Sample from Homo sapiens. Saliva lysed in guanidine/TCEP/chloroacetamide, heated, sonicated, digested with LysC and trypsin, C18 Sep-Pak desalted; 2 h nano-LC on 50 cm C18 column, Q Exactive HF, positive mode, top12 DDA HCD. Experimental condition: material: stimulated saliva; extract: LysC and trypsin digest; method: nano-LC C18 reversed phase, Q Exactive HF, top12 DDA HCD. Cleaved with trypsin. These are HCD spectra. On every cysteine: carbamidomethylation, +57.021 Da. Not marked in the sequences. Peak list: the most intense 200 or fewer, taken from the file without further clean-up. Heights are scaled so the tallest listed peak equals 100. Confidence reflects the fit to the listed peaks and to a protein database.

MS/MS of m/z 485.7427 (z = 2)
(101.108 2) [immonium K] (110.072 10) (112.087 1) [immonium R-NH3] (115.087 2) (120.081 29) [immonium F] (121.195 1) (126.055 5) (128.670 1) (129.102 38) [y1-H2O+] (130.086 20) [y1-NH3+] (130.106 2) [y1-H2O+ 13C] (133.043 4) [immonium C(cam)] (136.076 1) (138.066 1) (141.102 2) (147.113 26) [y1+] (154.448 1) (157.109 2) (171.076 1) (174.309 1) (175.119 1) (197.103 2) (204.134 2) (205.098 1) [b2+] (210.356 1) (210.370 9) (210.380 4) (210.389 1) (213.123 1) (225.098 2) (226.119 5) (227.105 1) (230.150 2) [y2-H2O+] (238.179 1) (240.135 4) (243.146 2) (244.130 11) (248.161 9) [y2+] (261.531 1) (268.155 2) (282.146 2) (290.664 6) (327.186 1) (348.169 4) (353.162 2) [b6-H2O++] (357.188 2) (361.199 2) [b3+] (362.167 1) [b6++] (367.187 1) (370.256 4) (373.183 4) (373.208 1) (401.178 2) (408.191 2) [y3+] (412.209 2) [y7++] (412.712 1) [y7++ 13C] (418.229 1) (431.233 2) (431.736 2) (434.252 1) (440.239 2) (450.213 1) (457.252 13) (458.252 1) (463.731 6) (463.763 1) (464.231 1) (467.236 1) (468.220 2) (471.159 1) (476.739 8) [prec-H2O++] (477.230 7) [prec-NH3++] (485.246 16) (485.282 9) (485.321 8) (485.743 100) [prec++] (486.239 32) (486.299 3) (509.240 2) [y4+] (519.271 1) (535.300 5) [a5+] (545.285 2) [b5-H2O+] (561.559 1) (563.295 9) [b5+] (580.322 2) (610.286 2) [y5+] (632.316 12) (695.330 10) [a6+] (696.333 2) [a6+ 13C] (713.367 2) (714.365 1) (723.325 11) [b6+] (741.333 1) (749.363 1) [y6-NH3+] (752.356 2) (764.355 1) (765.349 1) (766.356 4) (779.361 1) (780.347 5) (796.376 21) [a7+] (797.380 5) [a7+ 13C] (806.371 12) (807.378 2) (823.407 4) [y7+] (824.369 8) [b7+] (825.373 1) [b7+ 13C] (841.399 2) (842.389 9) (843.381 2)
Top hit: FGRTTCTK (secure, 99%)
PTMs: only the fixed ones; Error: +0.7 ppm; Intensity explained: 56%; From protein: Cystatin-D (CST5, P28325); Species: Homo sapiens; Precursor neutral mass: 969.471 Da; Residues whose order the peaks leave open: none